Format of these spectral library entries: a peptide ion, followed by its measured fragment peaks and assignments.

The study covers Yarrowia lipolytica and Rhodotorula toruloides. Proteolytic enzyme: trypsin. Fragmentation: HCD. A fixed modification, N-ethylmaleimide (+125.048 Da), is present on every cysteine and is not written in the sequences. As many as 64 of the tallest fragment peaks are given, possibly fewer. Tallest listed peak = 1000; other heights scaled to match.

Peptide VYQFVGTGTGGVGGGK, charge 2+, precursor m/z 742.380
110.0707 97, 120.0802 664 = imm(F), 136.0754 72 = imm(Y), 147.1129 44 = y1, 178.3133 48, 205.0968 70
219.1487 564, 235.1439 93 = a2, 247.1434 149, 248.1438 69, 263.1385 82 = b2, 276.1352 48
292.1289 75, 304.1658 67 = int FVG, 318.1775 77 = y4, 391.1969 170 = b3, 447.2558 68, 474.2638 44 = y6
531.2864 45 = y7, 538.2671 46 = b4, 584.3116 48, 602.3098 76 = y14-H2O²⁺, 640.8390 49, 641.3442 85
662.3071 72, 663.2892 51, 667.2792 84, 680.3207 94, 689.3577 88 = y9, 695.2744 144
696.2787 152, 698.3317 88, 709.0118 62, 709.8682 61, 710.3752 63, 724.3351 54
790.4094 71 = y10, 809.9164 44, 829.4146 57 = y11-H2O, 842.3491 37, 843.3525 40, 847.4254 456 = y11
866.9105 68, 867.4324 93, 907.4136 48, 915.9310 62, 924.4517 41, 924.9524 122
946.4932 248 = y12, 960.4713 65, 960.9669 119, 979.9644 77, 980.4656 134, 988.4757 123
988.9769 685, 989.4774 1000, 1054.0060 41, 1062.5094 129, 1063.0115 350, 1093.5619 210 = y13
1280.6620 97, 1281.6742 317, 1282.6774 323, 1419.7441 45
Confidence: 99%

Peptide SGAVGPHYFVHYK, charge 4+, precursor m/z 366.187
110.0712 714 = imm(H), 117.0658 198 = a2, 120.0808 170 = imm(F), 127.0861 127, 129.0656 132 = int GA, 129.1021 247 = y1-H2O
130.0863 127 = y1-NH3, 136.0757 407 = imm(Y), 143.1179 360 = int AV-CO, 145.0608 258 = b2, 147.1127 223 = y1, 171.1120 86 = int AV
175.1187 188, 178.3150 304, 197.1286 169, 201.1235 116, 223.1075 91, 235.1199 118 = int PH
243.9856 134, 246.1562 117, 251.1539 93, 273.1349 174 = int HY-CO, 274.1308 224, 285.8459 129
287.8429 384, 287.9418 406, 287.9763 704, 288.0312 143, 292.1410 157 = int GPH, 301.1313 189 = int HY
305.8529 83, 305.9491 138, 310.1772 509 = y2, 313.6741 90, 321.8595 122, 348.1689 196
359.2435 96, 364.1861 105 = y8³⁺, 383.1953 124 = y9³⁺, 416.2191 97 = y10³⁺, 419.7054 152, 447.2367 267 = y3
469.2397 105 = b6, 488.2801 82, 497.2538 612 = y7²⁺, 501.2385 136, 545.7816 288 = y8²⁺, 546.3040 183 = y4
547.2701 170 = int HYFV, 556.7686 128, 565.2869 104, 574.2908 1000 = y9²⁺, 602.2797 157, 617.3502 274
618.3353 90, 623.8257 431 = y10²⁺, 693.3767 245 = y5, 701.3475 193, 800.4157 128, 838.4099 198
856.4393 529 = y6, 857.4320 92, 937.4717 146, 993.4976 266 = y7
Confidence: 99%

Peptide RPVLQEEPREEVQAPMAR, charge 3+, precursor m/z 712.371
112.0862 11 = imm(R-NH3), 113.3406 13, 134.1465 13, 143.9225 13, 157.1076 46 = y1-H2O, 174.0039 14
175.1177 71 = y1, 178.0854 27, 178.1009 16, 178.3119 29, 178.3271 30, 185.1629 15
226.0776 17, 407.7350 17, 609.3312 28, 622.1724 26, 633.8085 28 = y11-NH3²⁺, 642.3291 1000 = y11²⁺
673.3463 29 = y6, 673.8345 25 = b11-NH3²⁺, 682.2252 36, 682.3491 50 = b11²⁺, 692.6888 167, 694.3439 25
698.3751 29, 703.3819 29, 706.3698 215 = prec-H2O³⁺, 706.8506 103 = y12²⁺, 723.4142 46 = b6, 772.4140 43 = y7
795.9257 27 = b13²⁺, 824.4563 35 = a7, 831.4309 88 = b14²⁺, 835.4220 38 = b7-NH3, 852.4557 370 = b7, 891.9409 38 = y15²⁺
901.4791 23, 931.4786 22, 941.4803 40 = y16²⁺, 945.4702 20 = b16²⁺, 966.9945 37, 980.9981 99 = b17²⁺
990.0011 263 = y17²⁺, 1030.5038 34 = y9, 1038.5262 96, 1211.5682 24
Confidence: 99%

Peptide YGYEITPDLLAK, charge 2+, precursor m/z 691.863
129.1012 21 = y1-H2O, 136.0742 948 = imm(Y), 136.0868 30, 147.1112 43 = y1, 178.3225 40, 193.0956 107 = a2
207.1109 49, 215.1379 25 = int IT, 218.1479 80 = y2, 221.0904 219 = b2, 235.1065 42, 265.1167 97 = int YE-CO
287.1010 20, 293.1116 229 = int YE, 326.1694 61 = int PDL, 331.2330 61 = y3, 339.1327 60, 342.2012 24 = int DLL
350.1335 108 = int GYE, 384.1543 231 = b3, 406.1965 46 = int YEI, 427.2180 25 = int ITPD, 439.2554 29 = int PDLL, 444.3172 85 = y4
450.1641 45, 463.2165 62 = int GYEI, 468.1721 20, 472.2775 40, 485.2025 105 = a4, 495.1864 40 = b4-H2O
507.2462 32 = int YEIT, 510.2909 27 = int PDLLA, 513.1973 296 = b4, 540.3014 44, 559.3443 29 = y5, 572.8140 42 = y10-H2O²⁺
581.2618 24, 581.8217 50 = y10²⁺, 592.2800 22, 596.2372 29, 598.2876 101 = a5, 611.3432 31
614.2408 21, 626.2818 57 = b5, 653.3889 23, 656.3978 587 = y6, 682.8557 64 = prec-H2O²⁺, 709.3163 34 = b6-H2O
724.4247 20, 727.3348 37 = b6, 739.4366 29 = y7-H2O, 757.4456 1000 = y7, 782.4260 22, 852.5157 28 = y8-H2O
869.9119 63, 870.5298 758 = y8, 919.4462 37, 919.9478 55, 981.5647 88 = y9-H2O, 999.5739 601 = y9
1052.4994 20 = b9, 1156.5746 32, 1162.6379 124 = y10, 1219.6597 284 = y11
Confidence: 99%